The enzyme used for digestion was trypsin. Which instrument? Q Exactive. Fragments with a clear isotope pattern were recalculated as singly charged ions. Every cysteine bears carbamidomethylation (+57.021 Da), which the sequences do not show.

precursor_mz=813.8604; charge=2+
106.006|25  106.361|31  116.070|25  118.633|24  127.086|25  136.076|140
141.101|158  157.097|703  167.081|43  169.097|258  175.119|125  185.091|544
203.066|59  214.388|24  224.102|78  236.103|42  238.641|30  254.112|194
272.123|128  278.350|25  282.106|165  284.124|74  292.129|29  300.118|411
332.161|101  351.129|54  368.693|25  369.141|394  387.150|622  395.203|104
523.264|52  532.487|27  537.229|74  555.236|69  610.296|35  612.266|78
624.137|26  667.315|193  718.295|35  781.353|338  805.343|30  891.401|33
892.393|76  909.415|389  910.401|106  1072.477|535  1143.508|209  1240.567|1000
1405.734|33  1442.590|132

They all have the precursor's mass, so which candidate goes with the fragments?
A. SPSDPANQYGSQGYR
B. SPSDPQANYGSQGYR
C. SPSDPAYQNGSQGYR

C, peptide SPSDPAYQNGSQGYR.

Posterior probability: 99%
Fragment ions: 136.076: immonium Y; 141.101: int PA-CO; 157.097: a2; 167.081: b2-H2O; 169.097: int PA; 175.119: y1; 185.091: b2; 203.066: int SD; 254.112: b3-H2O; 272.123: b3; 282.106: int PSD-H2O; 284.124: int DPA; 292.129: int YQ; 300.118: int PSD; 332.161: int PAY; 369.141: b4-H2O; 387.150: b4; 395.203: y3; 523.264: y4; 537.229: b6-H2O; 555.236: b6; 610.296: y5; 667.315: y6; 718.295: b7; 781.353: y7; 805.343: p-NH3++; 891.401: y8-H2O; 892.393: y8-NH3; 909.415: y8; 1072.477: y9; 1143.508: y10; 1240.567: y11